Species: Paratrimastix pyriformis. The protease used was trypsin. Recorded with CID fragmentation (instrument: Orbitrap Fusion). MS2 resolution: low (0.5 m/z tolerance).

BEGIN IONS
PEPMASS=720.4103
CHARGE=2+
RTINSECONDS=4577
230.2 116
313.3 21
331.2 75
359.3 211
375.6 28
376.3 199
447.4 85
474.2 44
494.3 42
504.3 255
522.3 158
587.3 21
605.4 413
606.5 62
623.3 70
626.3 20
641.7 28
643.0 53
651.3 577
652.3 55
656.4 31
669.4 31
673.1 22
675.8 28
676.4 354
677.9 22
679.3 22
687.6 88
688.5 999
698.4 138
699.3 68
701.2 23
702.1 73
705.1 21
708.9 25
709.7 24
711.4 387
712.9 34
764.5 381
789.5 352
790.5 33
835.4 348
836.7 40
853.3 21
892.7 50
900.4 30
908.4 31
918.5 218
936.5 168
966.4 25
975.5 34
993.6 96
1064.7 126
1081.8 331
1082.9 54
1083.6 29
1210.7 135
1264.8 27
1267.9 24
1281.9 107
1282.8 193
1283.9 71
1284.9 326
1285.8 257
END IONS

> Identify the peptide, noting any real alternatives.
(tmt)-EYELATGAK(tmt) (99%)

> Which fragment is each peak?
331.2 = a1 | 359.3 = b1 | 376.3 = y1 | 447.4 = y2 | 494.3 = a2 | 504.3 = y3 or b2-H2O | 522.3 = b2 | 587.3 = y4-H2O | 605.4 = y4 | 606.5 = y4 13C | 623.3 = a3 | 651.3 = b3 | 652.3 = b3 13C | 676.4 = y5 | 711.4 = precursor-H2O(2+) | 764.5 = b4 | 789.5 = y6 | 790.5 = y6 13C | 835.4 = b5 | 918.5 = y7 | 936.5 = b6 | 975.5 = b7-H2O | 993.6 = b7 | 1064.7 = b8 or y8-NH3 | 1081.8 = y8 | 1082.9 = y8 13C